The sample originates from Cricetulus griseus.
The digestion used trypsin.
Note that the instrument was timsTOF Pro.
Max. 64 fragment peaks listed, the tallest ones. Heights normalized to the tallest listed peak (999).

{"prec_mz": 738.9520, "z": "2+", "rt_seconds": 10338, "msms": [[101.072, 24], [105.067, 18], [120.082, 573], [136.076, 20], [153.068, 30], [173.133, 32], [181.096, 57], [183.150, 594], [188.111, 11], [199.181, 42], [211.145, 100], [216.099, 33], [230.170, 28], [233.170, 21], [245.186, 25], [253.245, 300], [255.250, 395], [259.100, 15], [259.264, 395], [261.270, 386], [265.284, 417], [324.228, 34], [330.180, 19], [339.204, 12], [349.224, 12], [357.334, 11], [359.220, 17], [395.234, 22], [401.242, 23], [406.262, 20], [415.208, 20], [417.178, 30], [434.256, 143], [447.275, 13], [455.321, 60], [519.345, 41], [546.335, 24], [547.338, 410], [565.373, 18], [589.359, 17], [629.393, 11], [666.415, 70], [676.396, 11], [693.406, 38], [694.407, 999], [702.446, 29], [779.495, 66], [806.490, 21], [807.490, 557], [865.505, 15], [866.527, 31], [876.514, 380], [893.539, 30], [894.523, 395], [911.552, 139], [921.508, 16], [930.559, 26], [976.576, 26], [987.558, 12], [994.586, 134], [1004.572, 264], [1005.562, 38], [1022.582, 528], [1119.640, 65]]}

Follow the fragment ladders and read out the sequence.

The neutral mass calculated from the precursor m/z 738.9520 and charge 2+ is 1475.889 Da.

y ions read from the C-terminal end; the starting point is water plus a proton (19.018):
y2 245.186: +226.168 = a mass that would fit L/I + L/I
y4 455.321: +210.135 = a mass that would fit L/I + P
y(n) 930.559: +475.238 = a gap that this step does not resolve
What remains between the final y ion and the whole peptide (MH+)? 546.34 = a mass that would fit E + L/I, after taking off the terminal +304.21

Starting from a proton (1.007), the b series reads from the N-terminus:
b1 434.256: +433.249 = E with the terminal +304.21
b2 547.338: +113.082 = L/I
b3 694.407: +147.069 = F
b4 807.490: +113.083 = L/I
b5 894.523: +87.033 = S
b6 1022.582: +128.059 = Q
b7 1119.640: +97.058 = P
Whole peptide (MH+, less water) minus the last b ion: 339.25 = a gap that this step does not resolve

Between the cleavages of b 1119.640 and y 245.186, by the precursor mass: 113.08 = L/I

So far the sequence reads (tmtpro)-ELFLSQPL<226.168>, with masses in place of the unread parts. L stands for leucine or isoleucine, which have the same mass.

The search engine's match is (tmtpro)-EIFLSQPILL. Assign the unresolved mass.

226.168: LL, 226.168 by calculation
The whole peptide comes to 1475.892 Da, against 1475.889 measured.

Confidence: 99%
What each peak is:
Imm-Q: 101.072
Imm-F: 120.082
PI-CO internal: 183.150
PI internal: 211.145
SQ internal: 216.099
y2: 245.186
PIL internal: 324.228
QPI internal: 339.204
a1: 406.262
b1: 434.256
y4: 455.321
a2: 519.345
b2: 547.338
a3: 666.415
b3-H2O: 676.396
b3: 694.407
a4: 779.495
b4: 807.490
a5: 866.527
b5-H2O: 876.514
b5: 894.523
y8: 930.559
a6: 994.586
b6-H2O: 1004.572
b6-NH3: 1005.562
b6: 1022.582
b7: 1119.640